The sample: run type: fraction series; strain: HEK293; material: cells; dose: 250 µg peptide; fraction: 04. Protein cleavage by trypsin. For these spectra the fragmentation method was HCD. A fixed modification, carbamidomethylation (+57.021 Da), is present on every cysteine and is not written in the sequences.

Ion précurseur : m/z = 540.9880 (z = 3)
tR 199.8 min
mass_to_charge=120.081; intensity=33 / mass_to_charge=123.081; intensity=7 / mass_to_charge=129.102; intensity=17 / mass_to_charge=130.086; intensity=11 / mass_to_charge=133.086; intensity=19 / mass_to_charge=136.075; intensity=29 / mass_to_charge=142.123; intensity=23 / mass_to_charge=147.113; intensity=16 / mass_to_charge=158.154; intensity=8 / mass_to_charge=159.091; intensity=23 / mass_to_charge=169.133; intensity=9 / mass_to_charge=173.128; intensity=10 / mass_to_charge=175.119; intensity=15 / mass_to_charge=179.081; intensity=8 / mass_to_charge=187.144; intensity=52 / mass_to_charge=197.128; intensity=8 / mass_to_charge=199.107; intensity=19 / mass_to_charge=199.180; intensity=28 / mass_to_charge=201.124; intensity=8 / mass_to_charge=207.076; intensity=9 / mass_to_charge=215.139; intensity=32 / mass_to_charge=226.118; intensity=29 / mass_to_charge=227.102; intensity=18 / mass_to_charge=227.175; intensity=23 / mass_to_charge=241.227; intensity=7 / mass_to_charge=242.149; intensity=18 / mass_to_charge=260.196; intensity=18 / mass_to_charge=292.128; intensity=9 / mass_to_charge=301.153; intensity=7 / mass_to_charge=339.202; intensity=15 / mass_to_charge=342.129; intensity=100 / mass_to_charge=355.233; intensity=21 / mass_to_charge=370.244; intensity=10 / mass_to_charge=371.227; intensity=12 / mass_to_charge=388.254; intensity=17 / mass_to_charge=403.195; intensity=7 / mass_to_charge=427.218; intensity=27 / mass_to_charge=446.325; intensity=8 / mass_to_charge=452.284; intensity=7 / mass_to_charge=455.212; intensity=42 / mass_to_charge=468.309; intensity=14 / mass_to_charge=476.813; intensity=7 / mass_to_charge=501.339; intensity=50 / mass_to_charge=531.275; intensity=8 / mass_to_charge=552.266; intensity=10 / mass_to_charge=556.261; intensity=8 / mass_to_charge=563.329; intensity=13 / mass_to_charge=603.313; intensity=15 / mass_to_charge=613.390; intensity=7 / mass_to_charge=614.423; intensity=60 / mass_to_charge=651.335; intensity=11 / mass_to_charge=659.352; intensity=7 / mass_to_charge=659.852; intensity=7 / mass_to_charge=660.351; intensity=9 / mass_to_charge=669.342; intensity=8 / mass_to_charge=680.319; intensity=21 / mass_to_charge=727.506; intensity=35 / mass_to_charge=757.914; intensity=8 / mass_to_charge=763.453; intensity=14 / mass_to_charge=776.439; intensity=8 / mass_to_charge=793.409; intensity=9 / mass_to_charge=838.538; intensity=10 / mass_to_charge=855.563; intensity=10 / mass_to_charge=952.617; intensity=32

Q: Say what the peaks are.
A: 129.102 is y1-H2O+; 130.086 is y1-NH3+; 147.113 is y1+; 187.144 is a2+; 197.128 is b2-H2O+; 215.139 is b2+; 260.196 is y2+; 339.202 is LPQ internal; 342.129 is PEN[Deamidated] internal; 355.233 is QIL internal; 370.244 is y3-H2O+; 371.227 is y3-NH3+; 388.254 is y3+; 452.284 is LPQI internal; 455.212 is PEN[Deamidated]L internal; 476.813 is y8++; 501.339 is y4+; 552.266 is PEN[Deamidated]LP internal; 556.261 is b5+; 614.423 is y5+; 651.335 is b6-H2O+; 669.342 is b6+; 680.319 is PEN[Deamidated]LPQ internal; 727.506 is y6+; 838.538 is y7-NH3+; 855.563 is y7+; 952.617 is y8+

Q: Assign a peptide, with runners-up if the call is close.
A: ITPEN[Deamidated]LPQILLQLK
Probability: 0.99

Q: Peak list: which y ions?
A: y1, y2, y3, y4, y5, y6, y7 and y8.